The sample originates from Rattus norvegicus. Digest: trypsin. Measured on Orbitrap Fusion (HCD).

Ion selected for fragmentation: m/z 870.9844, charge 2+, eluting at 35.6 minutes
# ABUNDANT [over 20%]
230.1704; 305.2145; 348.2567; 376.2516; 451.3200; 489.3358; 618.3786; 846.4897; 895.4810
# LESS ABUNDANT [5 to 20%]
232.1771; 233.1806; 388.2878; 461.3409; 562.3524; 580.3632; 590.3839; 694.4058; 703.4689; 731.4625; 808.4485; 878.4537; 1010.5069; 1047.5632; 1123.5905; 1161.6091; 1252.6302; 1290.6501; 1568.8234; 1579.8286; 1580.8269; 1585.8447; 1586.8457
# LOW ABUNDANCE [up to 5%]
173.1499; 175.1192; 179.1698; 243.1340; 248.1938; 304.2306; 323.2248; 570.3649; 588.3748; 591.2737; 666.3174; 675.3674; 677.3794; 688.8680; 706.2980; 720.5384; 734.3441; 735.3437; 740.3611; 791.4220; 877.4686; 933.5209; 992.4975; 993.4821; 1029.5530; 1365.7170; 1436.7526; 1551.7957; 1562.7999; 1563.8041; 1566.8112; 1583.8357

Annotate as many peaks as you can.
451.3200 → y1
580.3632 → y2
694.4058 → y3
808.4485 → y4
895.4810 → y5
1010.5069 → y6
1123.5905 → y7
1252.6302 → y8
1365.7170 → y9
376.2516 → b1
489.3358 → b2
618.3786 → b3
731.4625 → b4
846.4897 → b5
933.5209 → b6
1047.5632 → b7
1161.6091 → b8
1290.6501 → b9
562.3524 → y2-H2O
677.3794 → y3-NH3
791.4220 → y4-NH3
877.4686 → y5-H2O
878.4537 → y5-NH3
992.4975 → y6-H2O
993.4821 → y6-NH3
1029.5530 → b7-H2O
348.2567 → a1
461.3409 → a2
590.3839 → a3
703.4689 → a4
243.1340 → internal LE
305.2145 → intact tag

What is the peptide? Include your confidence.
{"[+304.2071]-ALELDSNNEK[+304.2071]": 0.99}

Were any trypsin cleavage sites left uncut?
None were missed.

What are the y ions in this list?
y1, y2, y3, y4, y5, y6, y7, y8 and y9.

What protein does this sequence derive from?
Peptidyl-prolyl cis-trans isomerase FKBP4 (Fkbp4, Q9QVC8), residues 345 to 354.